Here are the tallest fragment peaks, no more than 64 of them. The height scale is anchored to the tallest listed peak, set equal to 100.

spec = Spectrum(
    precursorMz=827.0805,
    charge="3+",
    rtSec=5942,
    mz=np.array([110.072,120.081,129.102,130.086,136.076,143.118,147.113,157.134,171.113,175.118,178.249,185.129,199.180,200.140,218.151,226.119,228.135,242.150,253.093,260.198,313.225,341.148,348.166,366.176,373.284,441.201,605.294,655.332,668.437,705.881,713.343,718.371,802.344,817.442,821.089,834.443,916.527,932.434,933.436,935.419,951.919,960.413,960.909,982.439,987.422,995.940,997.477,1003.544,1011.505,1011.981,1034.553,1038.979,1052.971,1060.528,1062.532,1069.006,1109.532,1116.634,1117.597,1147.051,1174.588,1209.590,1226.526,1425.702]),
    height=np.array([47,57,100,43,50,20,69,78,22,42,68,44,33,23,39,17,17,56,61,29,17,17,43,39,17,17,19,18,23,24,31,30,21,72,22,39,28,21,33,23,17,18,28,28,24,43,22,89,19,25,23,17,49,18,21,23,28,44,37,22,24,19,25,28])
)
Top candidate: HDIPDLDELEKGPWPSFVADAK
Estimated confidence: 90%
Competing matches: nothing close
Modified residues: none | Elemental formula: C113H167N27O36 | Theoretical neutral mass: 2478.2067 Da | Error: +5.2 ppm | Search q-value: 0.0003 | Observed mass: 2478.220 Da
Peak labels:
147.113 → y_1
218.151 → y_2
834.443 → y_8
1174.588 → y_11
253.093 → b_2
366.176 → b_3
935.419 → b_8
129.102 → y_1-H2O
130.086 → y_1-NH3
200.140 → y_2-H2O
348.166 → b_3-H2O
821.089 → precursor-H2O+++
441.201 → int. DIPD
110.072 → immonium H
120.081 → immonium F

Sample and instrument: Sampled organism(s): Moorella thermoacetica ATCC 39073. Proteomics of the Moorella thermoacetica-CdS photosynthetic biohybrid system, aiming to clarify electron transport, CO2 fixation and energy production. Sample details: strain: ATCC 39073. enzyme=trypsin. Acquired on Orbitrap Fusion Lumos with HCD.